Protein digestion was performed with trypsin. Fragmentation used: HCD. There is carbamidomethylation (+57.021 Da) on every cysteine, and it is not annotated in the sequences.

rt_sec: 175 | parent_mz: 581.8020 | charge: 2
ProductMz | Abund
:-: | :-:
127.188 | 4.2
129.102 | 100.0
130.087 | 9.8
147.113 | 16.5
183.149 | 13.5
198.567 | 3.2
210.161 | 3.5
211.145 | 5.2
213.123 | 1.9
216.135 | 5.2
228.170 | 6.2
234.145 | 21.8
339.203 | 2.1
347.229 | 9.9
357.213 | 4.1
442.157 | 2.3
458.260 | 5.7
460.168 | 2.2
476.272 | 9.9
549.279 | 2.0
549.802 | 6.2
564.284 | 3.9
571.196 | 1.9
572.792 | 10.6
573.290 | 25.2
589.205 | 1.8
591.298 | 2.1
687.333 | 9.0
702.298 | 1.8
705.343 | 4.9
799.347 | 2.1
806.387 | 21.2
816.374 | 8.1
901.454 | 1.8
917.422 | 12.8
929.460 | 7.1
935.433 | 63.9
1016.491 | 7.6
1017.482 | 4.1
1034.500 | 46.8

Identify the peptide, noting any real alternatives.
KVETNDELSK
How sure: 99%

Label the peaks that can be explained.
129.102 [y1-H2O], 130.087 [y1-NH3], 147.113 [y1], 210.161 [b2-H2O], 211.145 [b2-NH3], 216.135 [y2-H2O], 228.170 [b2], 234.145 [y2], 339.203 [b3-H2O], 347.229 [y3], 357.213 [b3], 458.260 [b4], 460.168 [int(ETND)], 476.272 [y4], 572.792 [prec-H2O^2+], 573.290 [prec-NH3^2+], 591.298 [y5], 687.333 [b6], 705.343 [y6], 799.347 [b7-NH3], 806.387 [y7], 816.374 [b7], 917.422 [y8-H2O], 929.460 [b8], 935.433 [y8], 1016.491 [b9], 1017.482 [y9-NH3], 1034.500 [y9]